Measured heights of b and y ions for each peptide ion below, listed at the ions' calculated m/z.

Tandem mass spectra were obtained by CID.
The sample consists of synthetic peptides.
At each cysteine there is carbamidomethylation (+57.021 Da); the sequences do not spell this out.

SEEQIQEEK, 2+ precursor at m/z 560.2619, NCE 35
217.082   31 b2
276.155   10 y2
346.124   14 b3
405.198   33 y3
452.225   26 y7++
474.183   21 b4
516.746   12 y8++
533.257   92 y4
587.267   33 b5
646.341   39 y5
715.326   20 b6
774.399   42 y6
844.368   10 b7
903.442   100 y7
973.411   13 b8

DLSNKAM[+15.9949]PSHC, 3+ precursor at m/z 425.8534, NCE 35
202.073   2 y3++
229.118   9 b2
388.684   4 b7++
480.726   6 b9++
500.192   8 y4
524.221   100 y9++

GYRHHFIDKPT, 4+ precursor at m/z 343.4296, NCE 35
120.066   11 y1
217.118   21 y2
257.630   14 b4++
287.166   4 y5++
304.493   18 b7+++
326.159   32 b5++
332.175   18 y8+++
360.700   11 y6++
384.209   18 y9+++
385.533   25 b9+++
399.693   100 b6++
417.884   25 b10+++
438.563   11 y10+++
456.235   11 b7++
460.240   86 y4
497.759   11 y8++
513.749   7 b8++
514.252   14 b4
577.796   7 b9++

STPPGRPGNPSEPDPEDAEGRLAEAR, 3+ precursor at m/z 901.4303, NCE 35
386.725   8 y7++
446.236   2 y4
486.765   30 y9++
544.278   12 y10++
559.320   3 y5
596.315   1 b6
637.810   1 b13++
657.326   100 y12++
693.368   1 b7
714.839   2 y13++
715.421   2 y6
743.850   1 b15++
750.389   3 b8
763.366   24 y14++
772.442   4 y7
808.371   2 b16++
827.887   2 y15++
864.432   3 b9
865.884   6 b17++
871.403   6 y16++
919.929   2 y17++
961.485   2 b10
972.522   3 y9
976.951   14 y18++
994.435   2 b20++
1005.462   7 y19++
1048.517   2 b11
1053.988   4 y20++
1072.486   3 b21++
1087.549   2 y10
1129.028   2 b22++
1160.549   2 y22++
1164.546   2 b23++
1177.560   11 b12
1209.076   1 y23++
1229.068   42 b24++
1264.586   1 b25++
1313.644   2 y12
1389.639   65 b14
1615.735   2 b16
1730.762   4 b17

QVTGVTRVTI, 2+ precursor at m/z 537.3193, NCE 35
228.134   16 b2
233.150   26 y2
329.182   5 b3
371.714   5 b7++
421.248   5 b8++
423.756   21 y8++
471.772   53 b9++
485.272   11 b5
488.319   16 y4
589.367   100 y5
688.435   11 y6
745.457   21 y7
841.489   21 b8
846.504   63 y8

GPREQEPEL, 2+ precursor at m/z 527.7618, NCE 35
261.145   2 y2
311.183   3 b3
358.197   70 y3
397.693   18 b7++
440.225   4 b4
462.215   85 b8++
487.240   5 y4
499.251   3 y8++
568.284   12 b5
697.326   100 b6
794.379   3 b7
923.422   6 b8

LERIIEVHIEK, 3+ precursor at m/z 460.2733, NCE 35
147.113   8 y1
243.134   11 b2
256.663   1 b4++
263.653   33 y4++
276.155   6 y2
313.205   100 b5++
377.727   8 b6++
389.239   30 y3
399.235   6 b3
427.261   3 b7++
434.250   3 y7++
490.792   1 y8++
495.790   50 b8++
512.319   13 b4
526.298   35 y4
552.332   26 b9++
568.843   20 y9++
616.854   90 b10++
625.367   68 y5
633.364   24 y10++
754.446   92 b6
853.514   19 b7
867.493   1 y7
990.573   2 b8